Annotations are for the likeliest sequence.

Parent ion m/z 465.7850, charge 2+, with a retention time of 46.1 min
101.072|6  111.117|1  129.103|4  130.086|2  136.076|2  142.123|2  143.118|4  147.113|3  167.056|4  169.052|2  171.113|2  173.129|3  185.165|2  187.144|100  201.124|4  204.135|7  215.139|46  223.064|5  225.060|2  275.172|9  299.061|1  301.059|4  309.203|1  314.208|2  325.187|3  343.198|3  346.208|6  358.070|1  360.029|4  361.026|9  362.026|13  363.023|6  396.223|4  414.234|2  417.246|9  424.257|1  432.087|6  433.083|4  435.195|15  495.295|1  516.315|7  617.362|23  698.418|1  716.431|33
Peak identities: 129.103 y1-H2O; 130.086 y1-NH3; 143.118 VA-CO internal; 147.113 y1; 171.113 VA internal; 173.129 VT-CO internal; 187.144 a2; 201.124 VT internal; 204.135 y2; 215.139 b2; 275.172 y3; 314.208 b3; 343.198 TVAA internal; 346.208 y4; 417.246 y5; 516.315 y6; 617.362 y7; 698.418 y8-H2O; 716.431 y8
First choice: TLVTVAAAGK
Chance of being right: 0.99
Theoretical neutral mass: 929.5546 Da | Cleavages seen: 8 of 9 | Species: Homo sapiens | Neutral mass: 929.555 Da

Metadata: This sample is of Homo sapiens origin. Precursor fragmentation: HCD.